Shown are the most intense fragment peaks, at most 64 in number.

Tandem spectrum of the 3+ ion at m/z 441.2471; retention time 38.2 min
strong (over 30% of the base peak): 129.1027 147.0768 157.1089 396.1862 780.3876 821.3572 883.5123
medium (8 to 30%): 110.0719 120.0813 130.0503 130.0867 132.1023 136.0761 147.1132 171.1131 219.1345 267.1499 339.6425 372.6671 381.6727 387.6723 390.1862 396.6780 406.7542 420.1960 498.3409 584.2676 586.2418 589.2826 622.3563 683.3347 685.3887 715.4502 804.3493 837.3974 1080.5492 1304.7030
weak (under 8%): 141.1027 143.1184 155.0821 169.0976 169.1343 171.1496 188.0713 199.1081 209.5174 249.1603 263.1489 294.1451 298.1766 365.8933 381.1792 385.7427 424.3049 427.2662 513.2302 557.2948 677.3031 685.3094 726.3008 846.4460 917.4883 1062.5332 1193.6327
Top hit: KLYASHSQFIK
Assignment confidence: 90%
Mods: none
Elemental formula: C62H96N16O16
Monoisotopic mass: 1320.7190 Da
Precursor error: +0.3 ppm
Explained intensity: 16%
Bonds covered: 7 of 10
From protein: ADP-ribose pyrophosphatase, mitochondrial (NUDT9, Q9BW91)
Residues: 319-329
Observed mass: 1320.719 Da
Residues whose order the peaks leave open: S5-H6, S7-F9
Peak annotations: 129.10 [y1-H2O], 1080.55 [y9], 120.08 [imm F], 110.07 [imm H], 622.36 [y5], 147.11 [y1], 136.08 [imm Y], 130.09 [y1-NH3], 1193.63 [y10], 1062.53 [b9], 846.45 [y7], 917.49 [y8]

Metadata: The sample derives from Homo sapiens. Experimental condition: material: lung tumor tissue; clinical group: non-small cell lung carcinoma; extract: MHC class I immunoprecipitation (W6/32), eluted peptides. Sample preparation did not include digestion with a protease. Instrument: orbitrap.